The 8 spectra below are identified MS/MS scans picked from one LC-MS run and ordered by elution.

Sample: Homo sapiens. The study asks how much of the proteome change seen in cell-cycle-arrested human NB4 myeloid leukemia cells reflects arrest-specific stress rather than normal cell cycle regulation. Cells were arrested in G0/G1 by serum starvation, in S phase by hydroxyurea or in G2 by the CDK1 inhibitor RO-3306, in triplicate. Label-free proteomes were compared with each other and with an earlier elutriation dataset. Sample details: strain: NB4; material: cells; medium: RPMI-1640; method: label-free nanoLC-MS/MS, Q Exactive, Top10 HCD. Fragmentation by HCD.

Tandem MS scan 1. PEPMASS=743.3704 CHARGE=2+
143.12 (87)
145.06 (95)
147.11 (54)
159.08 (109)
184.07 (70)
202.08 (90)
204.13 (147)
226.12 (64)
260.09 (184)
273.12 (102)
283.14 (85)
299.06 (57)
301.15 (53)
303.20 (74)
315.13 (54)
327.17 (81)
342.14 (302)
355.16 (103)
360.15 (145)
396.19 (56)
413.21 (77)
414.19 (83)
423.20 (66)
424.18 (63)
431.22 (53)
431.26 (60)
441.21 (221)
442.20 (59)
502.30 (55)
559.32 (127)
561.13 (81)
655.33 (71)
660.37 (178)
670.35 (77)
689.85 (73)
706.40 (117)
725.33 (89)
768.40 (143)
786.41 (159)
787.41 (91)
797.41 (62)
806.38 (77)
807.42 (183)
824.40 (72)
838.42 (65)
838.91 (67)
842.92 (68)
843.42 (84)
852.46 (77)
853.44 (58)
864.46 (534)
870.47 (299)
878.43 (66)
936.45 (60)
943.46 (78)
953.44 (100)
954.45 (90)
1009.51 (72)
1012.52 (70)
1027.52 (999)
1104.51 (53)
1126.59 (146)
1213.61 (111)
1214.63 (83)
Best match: SANSVYGFTGAQVGK
Probability correct: 0.99
Formula: C65H100N18O22; Intensity explained: 51%; Species: Homo sapiens
Fragment matches: 147.11 -> y1, 159.08 -> b2, 184.07 -> int. NS-H2O, 202.08 -> int. NS, 204.13 -> y2, 273.12 -> b3, 283.14 -> int. NSV-H2O, 301.15 -> int. NSV, 303.20 -> y3, 342.14 -> b4-H2O, 360.15 -> b4, 431.26 -> y4, 441.21 -> b5-H2O, 442.20 -> b5-NH3, 502.30 -> y5, 559.32 -> y6, 655.33 -> y13-H2O^2, 660.37 -> y7, 864.46 -> y9, 1009.51 -> y10-H2O, 1027.52 -> y10, 1126.59 -> y11, 1213.61 -> y12

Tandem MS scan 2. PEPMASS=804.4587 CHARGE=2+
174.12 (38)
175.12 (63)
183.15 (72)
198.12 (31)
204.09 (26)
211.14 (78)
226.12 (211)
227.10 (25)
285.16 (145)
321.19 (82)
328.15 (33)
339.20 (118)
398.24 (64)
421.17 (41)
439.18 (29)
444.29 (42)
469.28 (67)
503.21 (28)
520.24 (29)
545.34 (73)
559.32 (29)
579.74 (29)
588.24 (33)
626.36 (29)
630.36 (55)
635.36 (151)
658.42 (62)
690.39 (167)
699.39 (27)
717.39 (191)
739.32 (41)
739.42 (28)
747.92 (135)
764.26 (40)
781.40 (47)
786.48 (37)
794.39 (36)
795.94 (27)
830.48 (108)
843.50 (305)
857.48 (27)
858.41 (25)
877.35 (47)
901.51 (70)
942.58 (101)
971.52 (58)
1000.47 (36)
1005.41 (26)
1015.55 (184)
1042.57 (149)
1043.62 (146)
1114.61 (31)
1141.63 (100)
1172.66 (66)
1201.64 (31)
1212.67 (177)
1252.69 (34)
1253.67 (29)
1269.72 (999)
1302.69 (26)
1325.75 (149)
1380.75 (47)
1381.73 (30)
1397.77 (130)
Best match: LPQPETVGQLGTVLR
Probability correct: 0.98
Formula: C71H122N20O22; Intensity explained: 62%; Species: Homo sapiens
Fragment matches: 175.12 -> y1, 183.15 -> a2, 198.12 -> int. PQ-CO, 211.14 -> b2, 226.12 -> int. PQ, 227.10 -> int. PE, 285.16 -> int. VGQ, 321.19 -> b3-H2O, 328.15 -> int. PET, 339.20 -> b3, 398.24 -> int. VGQL, 545.34 -> y5, 626.36 -> y12-H2O^2, 635.36 -> y12^2, 658.42 -> y6, 690.39 -> y13-H2O^2, 699.39 -> y13^2, 747.92 -> y14^2, 786.48 -> y7, 795.94 -> p-NH3^2, 843.50 -> y8, 942.58 -> y9, 1043.62 -> y10, 1172.66 -> y11, 1252.69 -> y12-NH3, 1269.72 -> y12, 1380.75 -> y13-NH3, 1397.77 -> y13

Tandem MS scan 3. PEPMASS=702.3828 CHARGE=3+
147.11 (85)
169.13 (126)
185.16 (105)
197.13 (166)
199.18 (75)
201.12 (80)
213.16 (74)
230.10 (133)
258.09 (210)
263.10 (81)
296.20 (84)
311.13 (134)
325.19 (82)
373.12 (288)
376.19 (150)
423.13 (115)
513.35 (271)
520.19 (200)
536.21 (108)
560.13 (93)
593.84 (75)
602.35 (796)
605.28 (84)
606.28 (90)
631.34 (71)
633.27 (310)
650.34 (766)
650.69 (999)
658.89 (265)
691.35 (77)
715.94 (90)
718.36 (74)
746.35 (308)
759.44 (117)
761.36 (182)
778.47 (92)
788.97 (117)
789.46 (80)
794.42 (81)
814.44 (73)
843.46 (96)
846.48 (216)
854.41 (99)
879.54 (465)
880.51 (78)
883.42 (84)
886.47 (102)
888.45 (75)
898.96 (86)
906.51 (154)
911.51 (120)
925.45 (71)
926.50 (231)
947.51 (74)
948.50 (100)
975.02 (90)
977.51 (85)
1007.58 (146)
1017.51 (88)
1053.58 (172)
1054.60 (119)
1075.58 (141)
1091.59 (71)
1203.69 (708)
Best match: [+43.0058]-IPC[+57.0215]DFLIPVQTQHPIRK
Probability correct: 0.99
Formula: C95H153N27O25S; Intensity explained: 43%; Species: Homo sapiens
Fragment matches: 147.11 -> y1, 325.19 -> int. PVQ, 373.12 -> int. PC[+57.0215]D, 376.19 -> int. DFL, 423.13 -> int. C[+57.0215]DF, 513.35 -> y4, 520.19 -> int. PC[+57.0215]DF, 536.21 -> int. C[+57.0215]DFL, 593.84 -> y10-NH3^2, 602.35 -> y10^2, 633.27 -> int. PC[+57.0215]DFL, 658.89 -> y11^2, 691.35 -> int. PVQTQH, 746.35 -> int. PC[+57.0215]DFLI, 778.47 -> y6, 788.97 -> y13^2, 846.48 -> y14^2, 926.50 -> y15^2, 975.02 -> y16^2, 1007.58 -> y8, 1203.69 -> y10

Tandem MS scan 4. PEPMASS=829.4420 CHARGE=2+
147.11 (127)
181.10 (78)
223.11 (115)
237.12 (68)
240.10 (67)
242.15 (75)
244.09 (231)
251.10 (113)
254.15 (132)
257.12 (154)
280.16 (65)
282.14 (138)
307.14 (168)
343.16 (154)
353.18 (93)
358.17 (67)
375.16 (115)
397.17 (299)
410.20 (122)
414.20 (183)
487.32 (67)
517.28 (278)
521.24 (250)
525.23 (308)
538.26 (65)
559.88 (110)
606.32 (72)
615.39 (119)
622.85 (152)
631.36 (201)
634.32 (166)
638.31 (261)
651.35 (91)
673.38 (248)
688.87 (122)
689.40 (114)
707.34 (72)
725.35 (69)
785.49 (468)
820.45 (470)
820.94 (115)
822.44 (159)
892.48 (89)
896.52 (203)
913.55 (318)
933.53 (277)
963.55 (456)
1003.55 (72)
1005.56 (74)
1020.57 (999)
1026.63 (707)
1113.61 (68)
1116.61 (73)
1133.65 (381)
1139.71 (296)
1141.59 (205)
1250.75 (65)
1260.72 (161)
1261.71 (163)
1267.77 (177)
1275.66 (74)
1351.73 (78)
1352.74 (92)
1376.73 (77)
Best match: [-17.0265]-QAVDQLSLFRPLC[+57.0215]K
Probability correct: 0.99
Formula: C74H120N20O21S; Intensity explained: 52%; Species: Homo sapiens
Fragment matches: 147.11 -> y1, 242.15 -> int. QL, 244.09 -> int. DQ, 254.15 -> a3, 282.14 -> b3, 307.14 -> y2, 343.16 -> int. VDQ, 397.17 -> b4, 414.20 -> int. AVDQ, 517.28 -> y4, 525.23 -> b5, 622.85 -> y10-NH3^2, 631.36 -> y10^2, 638.31 -> b6, 673.38 -> y5, 688.87 -> y11^2, 707.34 -> b7-H2O, 725.35 -> b7, 820.45 -> y6, 933.53 -> y7, 1003.55 -> y8-NH3, 1020.57 -> y8, 1116.61 -> y9-NH3, 1133.65 -> y9, 1141.59 -> b10, 1261.71 -> y10, 1351.73 -> b12, 1352.74 -> b12 13C, 1376.73 -> y11

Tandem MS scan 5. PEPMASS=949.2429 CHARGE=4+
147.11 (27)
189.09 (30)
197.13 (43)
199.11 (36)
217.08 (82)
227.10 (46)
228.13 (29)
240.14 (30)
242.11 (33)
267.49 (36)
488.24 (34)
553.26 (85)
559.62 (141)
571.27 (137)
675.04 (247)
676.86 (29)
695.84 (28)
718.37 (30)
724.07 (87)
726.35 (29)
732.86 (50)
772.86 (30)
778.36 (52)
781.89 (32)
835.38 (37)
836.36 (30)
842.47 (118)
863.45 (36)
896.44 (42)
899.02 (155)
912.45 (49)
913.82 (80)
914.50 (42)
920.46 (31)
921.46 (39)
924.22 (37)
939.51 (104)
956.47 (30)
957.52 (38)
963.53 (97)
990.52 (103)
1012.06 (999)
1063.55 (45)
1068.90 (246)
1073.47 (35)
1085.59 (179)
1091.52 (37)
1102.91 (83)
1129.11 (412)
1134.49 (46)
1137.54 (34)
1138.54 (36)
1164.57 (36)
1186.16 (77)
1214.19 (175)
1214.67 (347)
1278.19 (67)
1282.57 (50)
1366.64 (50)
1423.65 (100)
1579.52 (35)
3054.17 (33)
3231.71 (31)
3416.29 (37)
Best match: SELGTTPSGGGFFQGISFPEISTRPPLGSTELQAAKK picked at isotope +1
Probability correct: 0.90
Formula: C169H266N44O55; Intensity explained: 61%; Species: Homo sapiens
Fragment matches: 147.11 -> y1, 189.09 -> a2, 199.11 -> int. TP, 217.08 -> b2, 227.10 -> int. PE, 242.11 -> int. PSG, 488.24 -> b5, 571.27 -> b6-H2O, 675.04 -> y19^3, 724.07 -> y20^3, 842.47 -> y16^2, 899.02 -> y17^2, 963.53 -> y18^2, 1012.06 -> y19^2, 1068.90 -> y31^3, 1073.47 -> b12-H2O, 1085.59 -> y20^2, 1091.52 -> b12, 1129.11 -> y21^2, 1214.19 -> y23^2, 1278.19 -> y24^2, 1366.64 -> b14, 1423.65 -> b15

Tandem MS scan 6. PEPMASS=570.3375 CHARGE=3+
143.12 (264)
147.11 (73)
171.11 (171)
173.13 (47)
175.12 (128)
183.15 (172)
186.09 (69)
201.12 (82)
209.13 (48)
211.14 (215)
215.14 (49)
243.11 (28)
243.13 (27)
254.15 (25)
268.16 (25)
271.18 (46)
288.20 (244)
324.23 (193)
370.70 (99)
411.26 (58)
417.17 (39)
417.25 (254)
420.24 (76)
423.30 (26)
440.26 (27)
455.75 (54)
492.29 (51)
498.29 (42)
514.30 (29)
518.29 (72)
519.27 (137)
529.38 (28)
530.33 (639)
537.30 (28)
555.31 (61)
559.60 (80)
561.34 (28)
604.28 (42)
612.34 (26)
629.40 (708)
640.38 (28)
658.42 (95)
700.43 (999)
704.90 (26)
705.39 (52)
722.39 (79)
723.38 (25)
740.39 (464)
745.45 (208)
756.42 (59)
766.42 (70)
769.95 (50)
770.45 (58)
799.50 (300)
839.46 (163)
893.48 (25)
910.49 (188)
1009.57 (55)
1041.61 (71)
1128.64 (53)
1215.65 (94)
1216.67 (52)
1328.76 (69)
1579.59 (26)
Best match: AVPLLSSGGQVAVLELR
Probability correct: 0.99
Formula: C76H133N21O23; Intensity explained: 70%; Species: Homo sapiens
Fragment matches: 143.12 -> a2, 171.11 -> b2, 173.13 -> int. LS-CO, 175.12 -> y1, 183.15 -> int. PL-CO, 186.09 -> int. GQ, 201.12 -> int. LS, 209.13 -> y3^2, 211.14 -> int. PL, 215.14 -> int. LE-CO, 243.11 -> int. GGQ, 243.13 -> int. LE, 268.16 -> b3, 271.18 -> y2-NH3, 288.20 -> y2, 324.23 -> int. PLL, 411.26 -> int. PLLS, 417.25 -> y3, 423.30 -> int. VPLL, 498.29 -> int. PLLSS, 530.33 -> y4, 555.31 -> int. PLLSSG, 629.40 -> y5, 700.43 -> y6, 769.95 -> y15^2, 770.45 -> y15^2 13C, 799.50 -> y7, 910.49 -> b10, 1009.57 -> b11, 1041.61 -> y10, 1128.64 -> y11, 1328.76 -> y13

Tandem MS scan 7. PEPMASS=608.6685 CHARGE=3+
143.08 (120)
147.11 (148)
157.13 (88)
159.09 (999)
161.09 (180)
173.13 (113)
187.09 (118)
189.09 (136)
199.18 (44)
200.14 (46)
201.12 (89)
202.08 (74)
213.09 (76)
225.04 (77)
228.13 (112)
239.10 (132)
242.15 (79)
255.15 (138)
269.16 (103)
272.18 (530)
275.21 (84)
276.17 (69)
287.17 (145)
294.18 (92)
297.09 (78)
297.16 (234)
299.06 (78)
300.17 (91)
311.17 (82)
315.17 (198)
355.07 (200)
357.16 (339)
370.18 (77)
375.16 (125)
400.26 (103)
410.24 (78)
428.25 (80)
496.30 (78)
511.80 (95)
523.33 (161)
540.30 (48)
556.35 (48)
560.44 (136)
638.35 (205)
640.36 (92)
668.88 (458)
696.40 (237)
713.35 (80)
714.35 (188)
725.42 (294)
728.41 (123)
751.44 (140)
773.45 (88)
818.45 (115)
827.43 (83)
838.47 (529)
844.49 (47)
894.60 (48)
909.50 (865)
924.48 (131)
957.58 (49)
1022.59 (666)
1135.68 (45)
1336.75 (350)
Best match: STWIGGSILASLDTFKK
Probability correct: 0.99
Formula: C84H134N20O25; Intensity explained: 67%
Fragment matches: 147.11 -> y1, 159.09 -> imm(W), 161.09 -> a2, 173.13 -> int. SI-CO, 189.09 -> b2, 201.12 -> int. SI, 202.08 -> int. GGS, 228.13 -> int. IGG, 272.18 -> int. WI-CO, 275.21 -> y2, 276.17 -> int. FK, 300.17 -> int. WI, 311.17 -> y5-NH3^2, 315.17 -> int. IGGS, 357.16 -> b3-H2O, 375.16 -> b3, 511.80 -> y9^2, 523.33 -> y4, 638.35 -> y5, 668.88 -> y13^2, 725.42 -> y14^2, 751.44 -> y6, 818.45 -> y15^2, 838.47 -> y7, 909.50 -> y8, 1022.59 -> y9, 1135.68 -> y10, 1336.75 -> y13

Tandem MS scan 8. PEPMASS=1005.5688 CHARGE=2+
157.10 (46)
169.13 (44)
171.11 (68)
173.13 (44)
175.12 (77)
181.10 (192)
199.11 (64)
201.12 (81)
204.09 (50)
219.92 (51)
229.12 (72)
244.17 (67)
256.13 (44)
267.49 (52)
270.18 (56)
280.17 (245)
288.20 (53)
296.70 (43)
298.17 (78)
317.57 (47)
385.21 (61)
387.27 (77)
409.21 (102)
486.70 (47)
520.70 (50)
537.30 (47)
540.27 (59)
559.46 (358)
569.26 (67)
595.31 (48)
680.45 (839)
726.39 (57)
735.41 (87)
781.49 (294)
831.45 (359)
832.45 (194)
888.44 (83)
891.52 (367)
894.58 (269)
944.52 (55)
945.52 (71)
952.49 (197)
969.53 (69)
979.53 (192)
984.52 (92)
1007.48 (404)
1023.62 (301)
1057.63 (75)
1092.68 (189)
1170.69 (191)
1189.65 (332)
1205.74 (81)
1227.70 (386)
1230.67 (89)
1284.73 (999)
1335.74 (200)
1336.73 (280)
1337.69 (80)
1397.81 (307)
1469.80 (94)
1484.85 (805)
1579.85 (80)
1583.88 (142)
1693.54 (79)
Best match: VQ[+0.9840]PTVSLGGFEITPPVVLR
Probability correct: 0.99
Formula: C93H152N22O27; Intensity explained: 53%; Species: Homo sapiens
Fragment matches: 171.11 -> int. LG, 175.12 -> y1, 181.10 -> int. PT-H2O, 199.11 -> int. PT, 201.12 -> a2, 229.12 -> b2, 288.20 -> y2, 298.17 -> a3, 385.21 -> int. PTVS, 387.27 -> y3, 409.21 -> b4-H2O, 595.31 -> b6-H2O, 680.45 -> y6, 781.49 -> y7, 891.52 -> y17^2, 894.58 -> y8, 1023.62 -> y9, 1170.69 -> y10, 1227.70 -> y11, 1284.73 -> y12, 1397.81 -> y13, 1484.85 -> y14